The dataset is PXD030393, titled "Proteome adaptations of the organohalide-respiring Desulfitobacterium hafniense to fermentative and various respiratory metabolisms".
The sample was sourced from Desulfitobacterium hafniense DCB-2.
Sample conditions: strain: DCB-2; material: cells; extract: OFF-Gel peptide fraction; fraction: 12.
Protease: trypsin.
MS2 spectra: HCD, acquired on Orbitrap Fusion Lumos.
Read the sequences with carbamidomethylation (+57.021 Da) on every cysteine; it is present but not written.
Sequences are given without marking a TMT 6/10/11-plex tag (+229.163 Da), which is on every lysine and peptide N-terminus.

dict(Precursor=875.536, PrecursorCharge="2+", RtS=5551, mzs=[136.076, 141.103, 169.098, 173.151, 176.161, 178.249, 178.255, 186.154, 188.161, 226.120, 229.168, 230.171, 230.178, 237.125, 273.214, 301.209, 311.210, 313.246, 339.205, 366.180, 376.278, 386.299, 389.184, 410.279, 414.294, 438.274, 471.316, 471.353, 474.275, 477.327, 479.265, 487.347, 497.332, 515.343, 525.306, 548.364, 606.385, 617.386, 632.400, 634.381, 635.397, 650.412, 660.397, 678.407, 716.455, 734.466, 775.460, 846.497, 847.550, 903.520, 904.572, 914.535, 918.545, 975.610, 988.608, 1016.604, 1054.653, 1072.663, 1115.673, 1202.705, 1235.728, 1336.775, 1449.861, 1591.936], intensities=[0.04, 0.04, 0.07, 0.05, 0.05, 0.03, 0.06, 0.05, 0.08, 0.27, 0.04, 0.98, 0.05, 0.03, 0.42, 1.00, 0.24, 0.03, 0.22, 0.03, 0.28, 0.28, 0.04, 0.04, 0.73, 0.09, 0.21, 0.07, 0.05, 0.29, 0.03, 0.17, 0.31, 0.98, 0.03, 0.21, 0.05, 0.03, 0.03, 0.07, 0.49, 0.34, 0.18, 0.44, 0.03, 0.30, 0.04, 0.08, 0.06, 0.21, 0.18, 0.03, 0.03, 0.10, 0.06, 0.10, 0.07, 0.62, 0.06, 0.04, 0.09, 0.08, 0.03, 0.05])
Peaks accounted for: y1 +K at 376.28, y2 +T at 477.33, y3 +A at 548.36, y4 +S at 635.40, y5 +V at 734.47, y6 +I at 847.55, y7 +G at 904.57, y8 +A at 975.61, y9 +P at 1072.66, y10 +Y at 1235.73, y11 +T at 1336.78, y12 +I at 1449.86, b1 +A at 301.21, b2 +I at 414.29, b3 +T at 515.34, b4 +Y at 678.41, b5 +P at 775.46, b6 +A at 846.50, b7 +G at 903.52, b8 +I at 1016.60, b9 +V at 1115.67, b10 +S at 1202.71, y4-H2O at 617.39, y5-H2O at 716.46, y9-H2O at 1054.65, b3-H2O at 497.33, b4-H2O at 660.40, a1 at 273.21, a2 at 386.30, a3 at 487.35, a4 at 650.41, a8 at 988.61, internal-PA-CO at 141.10, internal-PA at 169.10, internal-PAG at 226.12, internal-PAGI at 339.21, internal-YPAG at 389.18, internal-PAGIV at 438.27, internal-PAGIVS at 525.31, Y immonium at 136.08, tag ion at 230.17
First choice: AITYPAGIVSATK
How sure: 0.99
PTMs: only the fixed ones
Chemical formula: C75[13C]8H138N16[15N]2O22
Theoretical neutral mass: 1749.0442 Da
Explained intensity: 88%
Backbone bonds with an ion: 12 of 12
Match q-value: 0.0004
From protein: Molybdenum ABC transporter, periplasmic molybdate-binding protein (Dhaf_4560, B8FWR3)
Position in protein: 235-247
Taxon: Desulfitobacterium hafniense
Neutral mass: 1749.057 Da
Residues whose order the peaks leave open: none